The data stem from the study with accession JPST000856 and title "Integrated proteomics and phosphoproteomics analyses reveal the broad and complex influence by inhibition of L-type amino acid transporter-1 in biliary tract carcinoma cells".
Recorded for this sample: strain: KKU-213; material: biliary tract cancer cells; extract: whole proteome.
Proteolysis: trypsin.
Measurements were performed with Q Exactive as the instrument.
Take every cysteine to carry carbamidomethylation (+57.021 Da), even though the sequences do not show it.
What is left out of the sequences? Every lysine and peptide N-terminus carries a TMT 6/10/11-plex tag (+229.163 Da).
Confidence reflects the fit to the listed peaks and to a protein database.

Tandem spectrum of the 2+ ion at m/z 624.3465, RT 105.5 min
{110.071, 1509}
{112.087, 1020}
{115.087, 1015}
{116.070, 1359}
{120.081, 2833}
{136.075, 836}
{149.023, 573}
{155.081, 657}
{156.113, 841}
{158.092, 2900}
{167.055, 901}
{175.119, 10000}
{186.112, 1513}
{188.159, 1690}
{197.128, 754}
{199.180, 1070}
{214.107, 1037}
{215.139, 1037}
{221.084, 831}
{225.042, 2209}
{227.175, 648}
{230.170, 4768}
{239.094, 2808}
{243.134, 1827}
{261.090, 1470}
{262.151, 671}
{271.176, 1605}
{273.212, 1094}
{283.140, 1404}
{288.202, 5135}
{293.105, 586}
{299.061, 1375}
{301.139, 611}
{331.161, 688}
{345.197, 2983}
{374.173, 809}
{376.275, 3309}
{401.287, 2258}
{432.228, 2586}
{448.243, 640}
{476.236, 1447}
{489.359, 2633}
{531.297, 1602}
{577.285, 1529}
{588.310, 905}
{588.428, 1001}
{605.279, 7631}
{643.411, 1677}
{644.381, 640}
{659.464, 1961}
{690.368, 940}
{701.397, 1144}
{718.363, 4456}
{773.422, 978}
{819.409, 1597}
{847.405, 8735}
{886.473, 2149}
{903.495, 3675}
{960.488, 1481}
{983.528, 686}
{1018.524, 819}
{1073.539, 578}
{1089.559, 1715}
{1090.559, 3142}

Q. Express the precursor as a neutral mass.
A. By the relation M = (m/z − 1.00728) × 2, M is 1246.678 Da.

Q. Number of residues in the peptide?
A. 8 residues long.

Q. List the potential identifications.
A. DMELELLR
Est. probability: 99%
Other contenders: n/a

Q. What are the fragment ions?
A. 175.119: y_1; 288.202: y_2; 401.287: y_3; 643.411: y_5; 903.495: y_7; 345.197: b_1; 476.236: b_2; 605.279: b_3; 718.363: b_4; 847.405: b_5; 960.488: b_6; 158.092: y_1-NH3; 271.176: y_2-NH3; 886.473: y_7-NH3; 448.243: a_2; 577.285: a_3; 690.368: a_4; 819.409: a_5; 199.180: internal LL-CO; 215.139: internal EL-CO; 227.175: internal LL; 243.134: internal EL; 261.090: internal ME; 374.173: internal MEL; 112.087: Imm-R-NH3; 230.170: intact tag